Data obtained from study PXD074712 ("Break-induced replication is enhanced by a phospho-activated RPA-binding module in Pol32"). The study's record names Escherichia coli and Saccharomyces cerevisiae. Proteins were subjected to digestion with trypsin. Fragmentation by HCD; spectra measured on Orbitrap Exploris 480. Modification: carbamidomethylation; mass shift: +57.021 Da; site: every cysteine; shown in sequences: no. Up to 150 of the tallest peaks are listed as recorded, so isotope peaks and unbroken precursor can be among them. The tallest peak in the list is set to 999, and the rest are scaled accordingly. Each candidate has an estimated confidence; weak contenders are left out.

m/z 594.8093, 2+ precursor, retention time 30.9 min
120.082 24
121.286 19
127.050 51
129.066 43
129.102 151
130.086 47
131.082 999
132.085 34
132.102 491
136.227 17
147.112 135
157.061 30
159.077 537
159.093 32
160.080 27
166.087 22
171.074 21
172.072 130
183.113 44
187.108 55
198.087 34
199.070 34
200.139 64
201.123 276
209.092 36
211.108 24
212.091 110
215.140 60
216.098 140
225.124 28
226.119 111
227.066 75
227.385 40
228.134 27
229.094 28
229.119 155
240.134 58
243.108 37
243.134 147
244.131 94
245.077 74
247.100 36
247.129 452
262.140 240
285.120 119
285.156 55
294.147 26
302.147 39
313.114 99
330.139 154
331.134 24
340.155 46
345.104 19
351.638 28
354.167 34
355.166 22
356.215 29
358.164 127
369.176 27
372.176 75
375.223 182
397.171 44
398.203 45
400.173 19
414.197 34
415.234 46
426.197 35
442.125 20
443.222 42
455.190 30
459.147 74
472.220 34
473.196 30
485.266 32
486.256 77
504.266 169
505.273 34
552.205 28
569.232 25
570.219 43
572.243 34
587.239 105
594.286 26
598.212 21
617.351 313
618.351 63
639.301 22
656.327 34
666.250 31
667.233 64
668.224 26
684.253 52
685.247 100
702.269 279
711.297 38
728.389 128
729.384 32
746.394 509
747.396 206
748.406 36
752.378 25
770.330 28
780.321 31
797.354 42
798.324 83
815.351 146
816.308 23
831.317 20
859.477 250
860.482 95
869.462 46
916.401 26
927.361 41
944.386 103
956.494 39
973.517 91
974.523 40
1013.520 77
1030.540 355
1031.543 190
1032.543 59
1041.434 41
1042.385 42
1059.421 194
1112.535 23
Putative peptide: SAGNIELELDK
Certainty: 0.99
Modified residues: none
Elemental formula: C50H85N13O20
Cleavages seen: 9 of 10
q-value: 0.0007
From protein: Peptidyl-prolyl cis-trans isomerase A (ppiA, P0AFL5)
Position in protein: 36-46
Order not fixed by the main ion series: S1-A2
Peaks accounted for: AG internal at 129.066, y1-H2O at 129.102, y1-NH3 at 130.086, a2 at 131.082, a2 isotope at 132.085, y1 at 147.112, b2 at 159.077, b2 isotope at 160.080, GN internal at 172.072, b3-H2O at 198.087, NI-CO internal at 200.139, LD-CO internal at 201.123, IE-CO internal at 215.140, b3 at 216.098, IE-H2O internal at 225.124, NI internal at 228.134, LD internal at 229.119, AGN internal at 243.108, IE internal at 243.134, y2-H2O at 244.131, y2 at 262.140, GNI internal at 285.156, a4 at 302.147, b4-NH3 at 313.114, b4 at 330.139, ELE-H2O internal at 354.167, ELE internal at 372.176, y3 at 375.223, GNIE internal at 414.197, b5-NH3 at 426.197, b5 at 443.222, y4-H2O at 486.256, y4 at 504.266, y4 isotope at 505.273, y5 at 617.351, y5 isotope at 618.351, y6-H2O at 728.389, y6 at 746.394, y6 isotope at 747.396, y6 2nd isotope at 748.406, y7 at 859.477, y7 isotope at 860.482, y8-NH3 at 956.494, y8 at 973.517, y8 isotope at 974.523, y9-NH3 at 1013.520, y9 at 1030.540, y9 isotope at 1031.543, y9 2nd isotope at 1032.543